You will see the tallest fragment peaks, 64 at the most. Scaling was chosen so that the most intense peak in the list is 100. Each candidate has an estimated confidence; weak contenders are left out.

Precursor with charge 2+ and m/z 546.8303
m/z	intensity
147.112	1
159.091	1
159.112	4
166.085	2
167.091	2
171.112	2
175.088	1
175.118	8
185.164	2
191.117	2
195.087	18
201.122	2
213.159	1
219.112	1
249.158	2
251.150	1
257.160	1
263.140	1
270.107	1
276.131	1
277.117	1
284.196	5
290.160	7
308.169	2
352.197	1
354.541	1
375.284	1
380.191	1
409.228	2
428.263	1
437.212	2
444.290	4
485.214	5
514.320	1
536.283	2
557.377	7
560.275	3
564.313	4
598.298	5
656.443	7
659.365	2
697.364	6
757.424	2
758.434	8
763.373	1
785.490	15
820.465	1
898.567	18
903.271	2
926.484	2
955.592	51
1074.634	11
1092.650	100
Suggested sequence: HGLEVLGLVR - confident, 99%
Molecular formula: C49H85N15O13; Intensity explained: 76%; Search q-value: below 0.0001; Observed mass: 1091.646 Da; Peptide ends: one end was not made by the enzyme
Fragment assignments: 175.118 y1, 444.290 y4, 557.377 y5, 656.443 y6, 785.490 y7, 898.567 y8, 955.592 y9, 195.087 b2, 308.169 b3, 437.212 b4, 536.283 b5, 257.160 y2-17, 290.160 b3-18, 167.091 a2, 1092.650 prec, 171.112 int GL, 185.164 int VL-28, 213.159 int VL, 284.196 int LGL

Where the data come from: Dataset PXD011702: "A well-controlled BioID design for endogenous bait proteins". The sample was taken from Homo sapiens. Sample conditions: strain: HCT116; material: cells; treatment: doxorubicin and biotin; dose: doxorubicin 1 µM; biotin 50 µM; time: 24 h; medium: McCoy's 5A with dialyzed FBS; extract: streptavidin enrichment of biotinylated proteins. Protease: trypsin. The measurements were made on Q Exactive. The peak lists were processed by MaxQuant, which moves fragments of known charge to their 1+ m/z.